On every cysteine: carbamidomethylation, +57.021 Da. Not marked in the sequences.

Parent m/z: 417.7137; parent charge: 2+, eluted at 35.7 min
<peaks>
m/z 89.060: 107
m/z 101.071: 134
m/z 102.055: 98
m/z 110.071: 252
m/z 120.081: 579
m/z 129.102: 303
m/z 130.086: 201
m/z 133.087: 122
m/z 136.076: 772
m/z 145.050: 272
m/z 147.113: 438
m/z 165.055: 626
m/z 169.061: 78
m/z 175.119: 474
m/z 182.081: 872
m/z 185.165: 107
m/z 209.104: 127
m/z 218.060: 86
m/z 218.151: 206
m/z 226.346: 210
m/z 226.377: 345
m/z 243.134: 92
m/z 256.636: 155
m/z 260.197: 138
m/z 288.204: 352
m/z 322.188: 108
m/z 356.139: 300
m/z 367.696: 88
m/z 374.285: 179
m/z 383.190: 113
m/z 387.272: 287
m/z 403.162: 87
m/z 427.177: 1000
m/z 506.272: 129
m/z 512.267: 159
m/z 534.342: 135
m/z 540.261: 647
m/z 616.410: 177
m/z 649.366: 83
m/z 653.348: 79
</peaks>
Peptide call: SMHAIIY
Chance of being right: 90%
Also possible: nothing close
Chemical formula: C38H59N9O10S; Explained intensity: 39%; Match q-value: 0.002; Precursor neutral mass: 833.413 Da; Specificity: one end was not made by the enzyme
Assigned peaks:
182.081  y1+
356.139  b3+
427.177  b4+
540.261  b5+
653.348  b6+
512.267  a5+
322.188  int. HAI
110.071  imm H
136.076  imm Y

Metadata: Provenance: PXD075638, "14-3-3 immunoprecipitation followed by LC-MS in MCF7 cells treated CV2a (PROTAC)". Sampled organism(s): Homo sapiens. Sample conditions: strain: MCF7; material: cells; extract: pan-14-3-3 immunoprecipitation. Enzymatic digestion was performed using trypsin. Run on Orbitrap Exploris 480, fragmented with HCD.